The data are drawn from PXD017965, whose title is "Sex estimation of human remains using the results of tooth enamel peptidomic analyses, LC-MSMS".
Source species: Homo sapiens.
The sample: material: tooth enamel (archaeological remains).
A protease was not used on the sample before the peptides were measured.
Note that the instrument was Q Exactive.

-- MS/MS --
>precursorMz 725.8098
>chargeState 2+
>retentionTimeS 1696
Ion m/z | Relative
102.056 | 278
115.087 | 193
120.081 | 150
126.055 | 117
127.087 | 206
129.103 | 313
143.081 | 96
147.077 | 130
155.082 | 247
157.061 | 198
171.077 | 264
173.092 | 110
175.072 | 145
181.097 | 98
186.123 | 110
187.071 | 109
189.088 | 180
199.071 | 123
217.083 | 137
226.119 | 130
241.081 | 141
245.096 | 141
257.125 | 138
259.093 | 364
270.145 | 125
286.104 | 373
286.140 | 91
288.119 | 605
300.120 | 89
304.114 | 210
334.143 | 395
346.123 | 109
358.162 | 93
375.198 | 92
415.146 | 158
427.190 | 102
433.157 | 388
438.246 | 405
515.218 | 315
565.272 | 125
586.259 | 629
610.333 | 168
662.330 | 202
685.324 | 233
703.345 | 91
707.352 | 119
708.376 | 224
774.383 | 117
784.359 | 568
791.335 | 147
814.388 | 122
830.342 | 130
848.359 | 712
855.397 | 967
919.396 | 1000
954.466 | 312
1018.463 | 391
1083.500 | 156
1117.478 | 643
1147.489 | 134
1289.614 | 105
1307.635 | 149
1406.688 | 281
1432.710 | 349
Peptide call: SSEEVAGGREDPM(+15.99)A
Probability correct: 0.99
Other possibilities: none
Modified residues: oxidation on M13; Formula: C56H91N17O26S; Error: +0.6 ppm; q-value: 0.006; Species: Homo sapiens; Precursor neutral mass: 1449.605 Da; Residues the ladder does not order: G8-D11, P12-A14
What each peak is:
- y3+, 334.143
- y7+, 791.335
- y8+, 848.359
- y9+, 919.396
- y10+, 1018.463
- b2+, 175.072
- b3+, 304.114
- b4+, 433.157
- b11+, 1117.478
- y2-CH4SO+, 173.092
- y3-CH4SO+, 270.145
- y8-CH4SO+, 784.359
- y8-H2O+, 830.342
- y10-CH4SO+, 954.466
- b2-H2O+, 157.061
- b3-H2O+, 286.104
- b4-H2O+, 415.146
- b9-H2O+, 855.397
- a2+, 147.077
- int(SEE), 346.123
- int(EEV), 358.162
- Imm-E, 102.056